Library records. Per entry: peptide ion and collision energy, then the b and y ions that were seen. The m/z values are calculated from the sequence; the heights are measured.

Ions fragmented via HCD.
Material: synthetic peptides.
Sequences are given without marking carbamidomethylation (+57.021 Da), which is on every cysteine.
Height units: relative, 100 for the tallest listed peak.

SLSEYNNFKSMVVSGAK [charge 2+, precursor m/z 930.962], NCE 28
147.113  14% [y1]
201.123  30% [b2]
218.150  10% [y2]
275.171  13% [y3]
362.203  78% [y4]
417.198  11% [b4]
461.272  49% [y5]
560.340  16% [y6]
641.335  16% [y12(2+)]
691.381  13% [y7]
694.304  11% [b6]
722.866  64% [y13(2+)]
778.413  61% [y8]
787.388  31% [y14(2+)]
822.390  10% [b15(2+)]
830.904  100% [y15(2+)]
906.508  52% [y9]
1053.576  31% [y10]
1167.619  33% [y11]
1281.662  36% [y12]
1444.725  15% [y13]
1660.800  9% [y15]

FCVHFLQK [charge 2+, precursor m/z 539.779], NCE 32
147.113  49% [y1]
272.620  1% [b4(2+)]
275.171  19% [y2]
308.106  94% [b2]
336.695  12% [y5(2+)]
346.155  5% [b5(2+)]
386.229  11% [y6(2+)]
388.255  31% [y3]
402.697  4% [b6(2+)]
407.175  11% [b3]
466.245  62% [y7(2+)]
535.324  65% [y4]
544.234  49% [b4]
672.383  97% [y5]
691.302  49% [b5]
771.451  100% [y6]
804.386  41% [b6]
931.482  36% [y7]
932.445  32% [b7]

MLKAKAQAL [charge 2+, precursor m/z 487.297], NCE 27
132.102  10% [y1]
203.139  15% [y2]
245.132  32% [b2]
331.198  2% [y3]
365.235  69% [y7(2+)]
373.227  4% [b3]
386.231  5% [b7(2+)]
402.235  3% [y4]
444.264  9% [b4]
530.330  11% [y5]
572.359  4% [b5]
601.367  54% [y6]
643.396  5% [b6]
729.462  100% [y7]
771.455  10% [b7]
842.546  21% [y8]

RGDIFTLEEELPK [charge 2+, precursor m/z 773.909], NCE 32
147.113  12% [y1]
244.166  100% [y2]
329.157  10% [b3]
357.250  10% [y3]
402.224  2% [b7(2+)]
442.241  2% [b4]
466.745  5% [b8(2+)]
486.292  4% [y4]
531.267  4% [b9(2+)]
553.292  2% [y9(2+)]
589.309  5% [b5]
595.788  1% [b10(2+)]
615.335  4% [y5]
690.357  7% [b6]
744.377  2% [y6]
803.441  12% [b7]
857.461  1% [y7]
932.484  18% [b8]
1061.526  19% [b9]
1105.578  16% [y9]
1190.569  61% [b10]
1218.662  2% [y10]
1303.653  52% [b11]

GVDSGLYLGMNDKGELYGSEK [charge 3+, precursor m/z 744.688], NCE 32
147.113  33% [y1]
157.097  100% [b2]
272.124  43% [b3]
276.155  14% [y2]
359.156  13% [b4]
363.187  20% [y3]
416.178  7% [b5]
420.209  54% [y4]
529.262  10% [b6]
583.272  35% [y5]
620.296  12% [y11(2+)]
685.816  8% [y12(2+)]
696.356  27% [y6]
714.327  100% [y13(2+)]
770.869  80% [y14(2+)]
825.396  9% [b16(2+)]
825.399  9% [y7]
852.401  95% [y15(2+)]
882.420  50% [y8]
908.943  18% [y16(2+)]
937.454  47% [y17(2+)]
980.970  46% [y18(2+)]
1010.515  25% [y9]
1038.483  69% [y19(2+)]
1125.542  13% [y10]
1239.585  32% [y11]
1370.626  15% [y12]
1427.647  67% [y13]
1540.731  21% [y14]
1703.795  8% [y15]

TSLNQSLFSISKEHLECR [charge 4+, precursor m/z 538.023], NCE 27
175.119  4% [y1]
189.087  25% [b2]
335.150  4% [y2]
391.201  6% [y9(3+)]
420.212  9% [y10(3+)]
464.192  4% [y3]
469.235  20% [y11(3+)]
486.240  3% [y7(2+)]
506.929  3% [y12(3+)]
529.756  30% [y8(2+)]
535.940  8% [y13(3+)]
544.273  4% [b5]
577.276  4% [y4]
578.626  11% [y14(3+)]
586.298  23% [y9(2+)]
616.640  49% [y15(3+)]
629.814  77% [y10(2+)]
631.305  8% [b6]
654.335  73% [y16(3+)]
683.346  22% [y17(3+)]
703.348  100% [y11(2+)]
714.335  4% [y5]
744.389  5% [b7]
759.890  16% [y12(2+)]
803.406  36% [y13(2+)]
843.378  4% [y6]
867.436  18% [y14(2+)]
924.457  8% [y15(2+)]

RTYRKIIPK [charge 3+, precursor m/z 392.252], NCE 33
147.113  24% [y1]
244.166  51% [y2]
289.164  11% [b4(2+)]
353.211  75% [b5(2+)]
409.753  90% [b6(2+)]
421.219  4% [b3]
466.295  100% [b7(2+)]
509.824  2% [y8(2+)]
514.822  5% [b8(2+)]
577.320  7% [b4]
818.500  9% [b6]